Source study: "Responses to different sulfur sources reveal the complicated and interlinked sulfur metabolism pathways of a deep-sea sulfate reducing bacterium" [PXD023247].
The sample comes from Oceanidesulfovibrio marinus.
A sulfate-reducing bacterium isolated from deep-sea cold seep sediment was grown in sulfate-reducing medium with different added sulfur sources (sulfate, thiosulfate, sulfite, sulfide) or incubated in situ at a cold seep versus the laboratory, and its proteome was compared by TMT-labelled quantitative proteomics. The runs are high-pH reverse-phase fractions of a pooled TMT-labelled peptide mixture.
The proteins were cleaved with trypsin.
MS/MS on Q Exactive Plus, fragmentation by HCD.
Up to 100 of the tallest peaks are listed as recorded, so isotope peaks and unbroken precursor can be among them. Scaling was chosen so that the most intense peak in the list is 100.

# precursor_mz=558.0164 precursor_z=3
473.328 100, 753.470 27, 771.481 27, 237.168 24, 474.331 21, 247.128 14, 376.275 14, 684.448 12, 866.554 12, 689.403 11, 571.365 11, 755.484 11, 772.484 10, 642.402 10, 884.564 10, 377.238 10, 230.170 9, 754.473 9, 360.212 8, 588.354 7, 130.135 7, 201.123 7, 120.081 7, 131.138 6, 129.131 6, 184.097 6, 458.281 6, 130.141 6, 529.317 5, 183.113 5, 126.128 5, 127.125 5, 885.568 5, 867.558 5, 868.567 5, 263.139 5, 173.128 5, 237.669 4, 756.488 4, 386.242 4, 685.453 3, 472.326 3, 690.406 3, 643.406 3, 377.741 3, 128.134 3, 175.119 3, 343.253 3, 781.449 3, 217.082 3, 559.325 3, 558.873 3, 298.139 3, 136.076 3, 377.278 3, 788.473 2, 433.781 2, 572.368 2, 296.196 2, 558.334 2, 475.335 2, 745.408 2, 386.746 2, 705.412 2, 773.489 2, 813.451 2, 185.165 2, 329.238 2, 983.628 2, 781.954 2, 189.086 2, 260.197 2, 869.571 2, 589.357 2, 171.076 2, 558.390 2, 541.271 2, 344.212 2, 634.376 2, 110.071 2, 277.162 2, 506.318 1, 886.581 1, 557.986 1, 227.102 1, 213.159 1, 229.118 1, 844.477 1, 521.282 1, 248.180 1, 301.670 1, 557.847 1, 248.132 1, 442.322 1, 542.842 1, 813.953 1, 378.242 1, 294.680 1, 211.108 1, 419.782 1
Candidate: [TMT6plex]-VELLSIVTDPK[TMT6plex]
Conf.: 99%
Chemical formula: C71[13C]8H136N14[15N]2O22 | Monoisotopic mass: 1671.0224 Da | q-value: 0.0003 | Taxon: Oceanidesulfovibrio marinus
Annotated peaks: 126.128 is reporter ion | 127.125 is reporter ion | 128.134 is reporter ion | 129.131 is reporter ion | 130.135 is reporter ion | 130.141 is reporter ion | 131.138 is reporter ion | 173.128 is LS-CO internal | 183.113 is LS-H2O internal | 185.165 is IV-CO internal | 189.086 is TD-CO internal | 201.123 is LS internal | 213.159 is IV internal | 217.082 is TD internal | 230.170 is cleaved tag | 237.168 is y_2++ | 237.669 is y_2++ M+1 | 294.680 is y_3++ | 329.238 is b_1+ | 376.275 is y_1+ | 377.278 is y_1+ M+1 | 458.281 is b_2+ | 473.328 is y_2+ | 474.331 is y_2+ M+1 | 475.335 is y_2+ M+2 | 571.365 is b_3+ | 572.368 is b_3+ M+1 | 588.354 is y_3+ | 589.357 is y_3+ M+1 | 684.448 is b_4+ | 685.453 is b_4+ M+1 | 689.403 is y_4+ | 690.406 is y_4+ M+1 | 753.470 is b_5-H2O+ | 754.473 is b_5-H2O+ M+1 | 771.481 is b_5+ | 772.484 is b_5+ M+1 | 773.489 is b_5+ M+2 | 788.473 is y_5+ | 866.554 is b_6-H2O+ | 867.558 is b_6-H2O+ M+1 | 868.567 is b_6-H2O+ M+2 | 869.571 is b_6-H2O+ M+3 | 884.564 is b_6+ | 885.568 is b_6+ M+1 | 983.628 is b_7+